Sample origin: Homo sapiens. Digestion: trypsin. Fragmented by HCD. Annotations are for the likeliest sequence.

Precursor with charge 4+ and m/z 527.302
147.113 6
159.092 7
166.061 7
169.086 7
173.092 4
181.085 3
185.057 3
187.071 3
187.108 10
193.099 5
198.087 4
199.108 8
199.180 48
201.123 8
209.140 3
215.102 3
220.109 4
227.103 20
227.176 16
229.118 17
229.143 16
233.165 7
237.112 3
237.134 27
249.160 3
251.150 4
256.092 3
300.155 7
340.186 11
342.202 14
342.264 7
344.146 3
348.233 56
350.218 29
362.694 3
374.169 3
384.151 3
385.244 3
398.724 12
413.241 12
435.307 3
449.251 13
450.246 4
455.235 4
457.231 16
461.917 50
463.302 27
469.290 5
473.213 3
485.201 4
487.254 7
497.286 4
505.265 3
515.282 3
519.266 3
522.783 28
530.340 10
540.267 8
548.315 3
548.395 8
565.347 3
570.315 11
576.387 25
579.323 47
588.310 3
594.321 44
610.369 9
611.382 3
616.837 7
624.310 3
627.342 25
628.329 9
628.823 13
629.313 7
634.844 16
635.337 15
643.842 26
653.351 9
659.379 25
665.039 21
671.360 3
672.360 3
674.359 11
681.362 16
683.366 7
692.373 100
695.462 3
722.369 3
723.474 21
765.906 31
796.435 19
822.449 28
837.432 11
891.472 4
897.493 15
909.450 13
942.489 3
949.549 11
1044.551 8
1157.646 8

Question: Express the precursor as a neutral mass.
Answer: A neutral mass of 2105.179 Da follows from (m/z − 1.00728) × 4.

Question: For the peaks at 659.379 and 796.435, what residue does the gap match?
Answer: Gap: 137.056 | Match: histidine (H) | Residue mass: 137.059

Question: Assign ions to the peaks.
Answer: 147.11 (y1); 530.34 (y4); 659.38 (y5); 796.44 (y6); 398.72 (y6++); 897.49 (y7); 449.25 (y7++); 1044.55 (y8); 522.78 (y8++); 1157.65 (y9); 579.32 (y9++); 643.84 (y10++); 692.37 (y11++); 461.92 (y11+++); 765.91 (y12++); 822.45 (y13++); 594.32 (y14+++); 627.34 (y15+++); 665.04 (y16+++); 227.18 (b2); 463.30 (b4); 576.39 (b5); 949.55 (b8); 570.32 (y9-H2O++); 634.84 (y10-H2O++); 635.34 (y10-NH3++); 683.37 (y11-H2O++); 837.43 (b14-NH3++); 199.18 (a2); 435.31 (a4); 548.40 (a5); 199.11 (internal-PE-CO); 209.14 (internal-VH-CO); 227.10 (internal-PE); 237.13 (internal-VH); 251.15 (internal-HL); 340.19 (internal-PEL); 350.22 (internal-LVH); 374.17 (internal-FPE); 487.25 (internal-LFPE); 497.29 (internal-VHLF)

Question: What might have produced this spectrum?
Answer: {"LLVHLFPELFTHENLRK": "confident, 99%"}

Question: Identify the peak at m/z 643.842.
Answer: The ion observed at m/z 643.842 is y10++. It represents the last 10 residues (ELFTHENLRK), charge 2+.

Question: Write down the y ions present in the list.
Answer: y1, y4, y5, y6, y7, y8, y9, y10, y11, y12, y13, y14, y15 and y16.

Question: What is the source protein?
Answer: BEN domain-containing protein 3 (BEND3, Q5T5X7), residues 577 to 593.

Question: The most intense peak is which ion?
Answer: That's y11++ at m/z 692.373, in other words the last 11 residues (PELFTHENLRK), charge 2+.